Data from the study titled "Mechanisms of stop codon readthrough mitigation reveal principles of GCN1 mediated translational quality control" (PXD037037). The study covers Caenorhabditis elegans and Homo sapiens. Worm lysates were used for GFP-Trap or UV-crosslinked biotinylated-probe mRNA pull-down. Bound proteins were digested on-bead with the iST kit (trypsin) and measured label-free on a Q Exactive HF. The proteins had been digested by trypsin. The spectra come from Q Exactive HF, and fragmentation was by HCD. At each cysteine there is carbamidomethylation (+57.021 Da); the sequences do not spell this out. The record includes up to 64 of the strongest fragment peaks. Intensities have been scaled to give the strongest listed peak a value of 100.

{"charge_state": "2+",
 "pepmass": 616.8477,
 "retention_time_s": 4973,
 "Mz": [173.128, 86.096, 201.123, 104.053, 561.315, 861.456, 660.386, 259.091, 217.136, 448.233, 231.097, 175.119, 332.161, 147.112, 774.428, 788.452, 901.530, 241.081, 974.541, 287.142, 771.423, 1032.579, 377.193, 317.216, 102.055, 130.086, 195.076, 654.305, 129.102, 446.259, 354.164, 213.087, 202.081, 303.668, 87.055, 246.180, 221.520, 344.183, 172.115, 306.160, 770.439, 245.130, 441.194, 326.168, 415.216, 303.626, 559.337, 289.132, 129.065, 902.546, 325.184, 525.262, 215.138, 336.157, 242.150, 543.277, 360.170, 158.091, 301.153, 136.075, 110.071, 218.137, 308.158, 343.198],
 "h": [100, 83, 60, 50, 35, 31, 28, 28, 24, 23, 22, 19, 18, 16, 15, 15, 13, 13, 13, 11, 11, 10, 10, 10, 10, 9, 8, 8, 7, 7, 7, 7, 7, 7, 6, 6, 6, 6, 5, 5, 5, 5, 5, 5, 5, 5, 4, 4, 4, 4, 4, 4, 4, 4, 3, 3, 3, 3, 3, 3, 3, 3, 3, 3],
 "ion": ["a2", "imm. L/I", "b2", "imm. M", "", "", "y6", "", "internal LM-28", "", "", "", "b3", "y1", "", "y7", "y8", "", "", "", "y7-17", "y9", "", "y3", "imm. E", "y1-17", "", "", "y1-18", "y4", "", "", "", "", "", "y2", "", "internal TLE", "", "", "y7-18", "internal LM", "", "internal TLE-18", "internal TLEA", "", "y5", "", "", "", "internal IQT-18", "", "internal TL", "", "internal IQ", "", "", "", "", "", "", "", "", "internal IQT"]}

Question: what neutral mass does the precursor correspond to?
That works out to 1231.681 Da: (m/z − 1.00728) × 2.

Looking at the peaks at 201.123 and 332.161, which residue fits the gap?
The gap is 131.038, which matches methionine (M), residue mass 131.040.

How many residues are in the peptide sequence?
A total of 11 residues.

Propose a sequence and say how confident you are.
SLMIQTLEAVK 99%
Probably co-isolated: EELSNVLAAMR, charge 2, m/z 616.82; its peaks: y1 175.119, b2 259.091, y2 306.160, y3 377.193, y4 448.233, y5 561.315, y7 774.428, y8 861.456, y9 974.541